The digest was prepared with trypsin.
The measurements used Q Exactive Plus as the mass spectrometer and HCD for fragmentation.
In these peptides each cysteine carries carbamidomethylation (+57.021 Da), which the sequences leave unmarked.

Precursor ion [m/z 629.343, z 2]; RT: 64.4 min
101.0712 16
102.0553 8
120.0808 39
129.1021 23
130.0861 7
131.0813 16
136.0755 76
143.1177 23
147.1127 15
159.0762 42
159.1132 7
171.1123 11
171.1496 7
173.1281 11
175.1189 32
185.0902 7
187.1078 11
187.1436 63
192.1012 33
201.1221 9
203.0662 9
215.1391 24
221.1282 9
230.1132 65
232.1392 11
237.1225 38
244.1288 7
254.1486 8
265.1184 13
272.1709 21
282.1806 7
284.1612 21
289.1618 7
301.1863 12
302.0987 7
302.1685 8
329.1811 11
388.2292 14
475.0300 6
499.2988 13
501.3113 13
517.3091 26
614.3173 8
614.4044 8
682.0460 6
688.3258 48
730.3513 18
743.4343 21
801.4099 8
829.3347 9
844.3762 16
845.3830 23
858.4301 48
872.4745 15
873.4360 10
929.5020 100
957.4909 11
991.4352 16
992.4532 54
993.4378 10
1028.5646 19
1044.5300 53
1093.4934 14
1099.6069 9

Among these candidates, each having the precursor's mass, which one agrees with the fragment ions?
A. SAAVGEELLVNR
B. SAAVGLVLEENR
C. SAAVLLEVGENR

Option: A; peptide: SAAVGEELLVNR. Matched ions (b and y): 13 for A, 9 for B and 8 for C.

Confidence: confident, 99%
Peak assignments:
immonium E: 102.0553
a_2: 131.0813
b_2: 159.0762
y_1: 175.1189
b_3: 230.1132
y_2: 289.1618
a_4: 301.1863
b_4: 329.1811
y_3: 388.2292
y_4: 501.3113
y_5: 614.4044
y_6: 743.4343
y_7: 872.4745
y_8: 929.5020
y_9: 1028.5646
y_10: 1099.6069